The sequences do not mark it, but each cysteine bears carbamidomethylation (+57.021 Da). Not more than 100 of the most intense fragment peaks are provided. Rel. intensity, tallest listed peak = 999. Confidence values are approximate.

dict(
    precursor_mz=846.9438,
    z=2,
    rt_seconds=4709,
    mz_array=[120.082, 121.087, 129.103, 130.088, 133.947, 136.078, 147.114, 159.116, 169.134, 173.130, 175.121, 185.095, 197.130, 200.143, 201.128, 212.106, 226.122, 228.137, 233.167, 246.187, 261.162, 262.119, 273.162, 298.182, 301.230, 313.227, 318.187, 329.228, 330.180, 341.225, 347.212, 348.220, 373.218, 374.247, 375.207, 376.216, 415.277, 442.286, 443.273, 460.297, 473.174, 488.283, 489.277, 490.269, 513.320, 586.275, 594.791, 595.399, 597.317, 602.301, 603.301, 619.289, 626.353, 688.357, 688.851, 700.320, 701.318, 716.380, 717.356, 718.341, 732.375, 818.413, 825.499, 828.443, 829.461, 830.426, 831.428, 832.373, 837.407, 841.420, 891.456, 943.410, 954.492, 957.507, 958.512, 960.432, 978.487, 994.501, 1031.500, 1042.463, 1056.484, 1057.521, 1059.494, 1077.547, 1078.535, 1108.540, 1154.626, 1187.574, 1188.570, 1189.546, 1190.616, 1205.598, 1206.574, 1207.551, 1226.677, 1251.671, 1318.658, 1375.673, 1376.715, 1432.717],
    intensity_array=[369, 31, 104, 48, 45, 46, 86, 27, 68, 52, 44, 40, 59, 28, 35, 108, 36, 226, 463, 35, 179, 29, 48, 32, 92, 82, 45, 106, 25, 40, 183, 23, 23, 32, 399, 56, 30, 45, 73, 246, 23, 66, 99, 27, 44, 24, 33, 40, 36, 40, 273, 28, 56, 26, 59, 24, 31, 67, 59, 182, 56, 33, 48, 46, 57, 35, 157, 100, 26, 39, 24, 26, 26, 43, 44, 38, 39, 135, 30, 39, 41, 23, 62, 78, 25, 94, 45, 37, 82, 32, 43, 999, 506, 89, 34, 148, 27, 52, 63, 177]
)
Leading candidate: FIGGLPNYLNDDQVK
Certainty: near certain
Other possibilities: none in contention
Backbone bonds with an ion: 12 of 14; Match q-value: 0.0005; Protein match: Splicing factor U2AF 65 kDa subunit (U2AF2, P26368); Organism: Homo sapiens; Precursor neutral mass: 1691.873 Da; Order not shown by the fragments: F1-I2, N10-D11
Annotation:
120.08  imm(F)
121.09  imm(F) iso1
129.10  y1-H2O
130.09  y1-NH3
136.08  imm(Y)
147.11  y1
200.14  int. LN-CO
212.11  int. PN
228.14  int. LN
233.17  a2
246.19  y2
261.16  b2
318.19  b3
347.21  a4
374.25  y3
375.21  b4
460.30  a5
488.28  b5
489.28  y4
586.28  y5-H2O
594.79  y10-NH3^2
602.30  int. PNYLN
603.30  y10^2
688.36  y12^2
700.32  y6-H2O
701.32  y6-NH3
718.34  y6
831.43  y7
957.51  b9-H2O
958.51  b9-NH3
994.50  y8
1108.54  y9
1187.57  b11-NH3
1188.57  y10-NH3
1205.60  y10
1318.66  y11
1375.67  y12
1432.72  y13

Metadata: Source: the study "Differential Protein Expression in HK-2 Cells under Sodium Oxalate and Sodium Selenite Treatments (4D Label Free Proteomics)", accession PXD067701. Sampled organism(s): Homo sapiens. Experimental condition: strain: HK-2; material: cells. enzyme=trypsin. The mass spectrometer used was Q Exactive, with HCD as the fragmentation method.